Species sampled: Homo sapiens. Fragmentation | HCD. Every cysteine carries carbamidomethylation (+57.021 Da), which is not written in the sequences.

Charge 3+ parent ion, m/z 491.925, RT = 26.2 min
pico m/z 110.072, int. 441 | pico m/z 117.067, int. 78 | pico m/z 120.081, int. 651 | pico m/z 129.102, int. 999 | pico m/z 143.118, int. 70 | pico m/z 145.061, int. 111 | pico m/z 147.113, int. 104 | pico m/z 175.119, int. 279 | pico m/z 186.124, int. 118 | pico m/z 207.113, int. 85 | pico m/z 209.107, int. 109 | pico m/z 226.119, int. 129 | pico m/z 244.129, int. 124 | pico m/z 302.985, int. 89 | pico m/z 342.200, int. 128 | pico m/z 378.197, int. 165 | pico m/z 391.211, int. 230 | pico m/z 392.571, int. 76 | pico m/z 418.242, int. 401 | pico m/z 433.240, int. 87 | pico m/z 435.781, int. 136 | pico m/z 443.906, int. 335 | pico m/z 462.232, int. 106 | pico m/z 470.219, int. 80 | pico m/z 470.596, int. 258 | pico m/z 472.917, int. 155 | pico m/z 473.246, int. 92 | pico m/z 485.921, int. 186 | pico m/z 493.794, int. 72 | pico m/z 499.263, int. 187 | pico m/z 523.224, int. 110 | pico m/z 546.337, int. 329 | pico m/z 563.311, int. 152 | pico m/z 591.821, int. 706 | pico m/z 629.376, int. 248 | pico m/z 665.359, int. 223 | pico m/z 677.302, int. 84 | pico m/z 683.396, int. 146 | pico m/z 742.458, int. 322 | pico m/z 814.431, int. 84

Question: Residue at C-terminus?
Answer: The residue is arginine (R).

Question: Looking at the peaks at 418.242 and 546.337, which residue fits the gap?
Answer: A difference of 128.095 is observed; it matches lysine (K), residue mass 128.095.

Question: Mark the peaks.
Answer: y1 = 175.119, y4 = 418.242, y5 = 546.337, y6 = 683.396, y6 2+ = 342.200, y9 2+ = 499.263, y10 2+ = 563.311, y11 2+ = 591.821, y12 2+ = 665.359, y12 3+ = 443.906, y13 3+ = 472.917, b2 = 145.061, y8-NH3 2+ = 433.240, a2 = 117.067, parent-H2O 3+ = 485.921, GK internal = 186.124, KD internal = 244.129, H immonium = 110.072, F immonium = 120.081

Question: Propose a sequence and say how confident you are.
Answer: GSFGKDQAHKGSVR, probability 99%